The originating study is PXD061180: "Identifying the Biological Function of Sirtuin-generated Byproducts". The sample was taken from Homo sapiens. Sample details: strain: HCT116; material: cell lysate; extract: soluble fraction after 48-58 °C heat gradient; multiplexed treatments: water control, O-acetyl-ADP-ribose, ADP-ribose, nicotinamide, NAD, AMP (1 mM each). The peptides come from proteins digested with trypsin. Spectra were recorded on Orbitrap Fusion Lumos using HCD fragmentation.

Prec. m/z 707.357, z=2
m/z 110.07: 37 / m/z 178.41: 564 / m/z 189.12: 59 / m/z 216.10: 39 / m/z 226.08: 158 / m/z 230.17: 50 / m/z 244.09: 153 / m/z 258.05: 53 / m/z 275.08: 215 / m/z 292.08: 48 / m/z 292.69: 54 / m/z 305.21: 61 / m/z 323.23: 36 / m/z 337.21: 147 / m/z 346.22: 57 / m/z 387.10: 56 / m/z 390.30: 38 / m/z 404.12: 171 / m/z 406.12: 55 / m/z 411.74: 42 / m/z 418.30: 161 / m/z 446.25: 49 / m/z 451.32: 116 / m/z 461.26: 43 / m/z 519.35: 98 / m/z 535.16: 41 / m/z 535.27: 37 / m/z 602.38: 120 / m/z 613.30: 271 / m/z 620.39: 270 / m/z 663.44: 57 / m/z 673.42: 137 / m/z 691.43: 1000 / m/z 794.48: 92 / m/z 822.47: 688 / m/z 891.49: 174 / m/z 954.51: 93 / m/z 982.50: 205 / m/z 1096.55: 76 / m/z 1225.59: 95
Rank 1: (tmtpro)-LTTAMC(cam)NEVA
Match confidence: near certain
Not ruled out: nothing close
Share of listed intensity explained: 70% | Bond coverage: 8 of 9 | Protein: Protein NOXP20 (FAM114A1, Q8IWE2) | Protein positions: 489-498 | Taxon: Homo sapiens | Residues the ladder does not order: V9-A10
Peak identities: 189.12: y2+ | 216.10: internal-NE-CO | 226.08: internal-NE-H2O | 244.09: internal-NE | 275.08: internal-C(cam)N | 292.08: internal-MC(cam) | 305.21: intact tag | 390.30: a1+ | 404.12: internal-C(cam)NE | 406.12: internal-MC(cam)N | 418.30: b1+ | 519.35: b2+ | 535.16: internal-MC(cam)NE | 602.38: b3-H2O+ | 620.39: b3+ | 663.44: a4+ | 673.42: b4-H2O+ | 691.43: b4+ | 794.48: a5+ | 822.47: b5+ | 954.51: a6+ | 982.50: b6+ | 1096.55: b7+ | 1225.59: b8+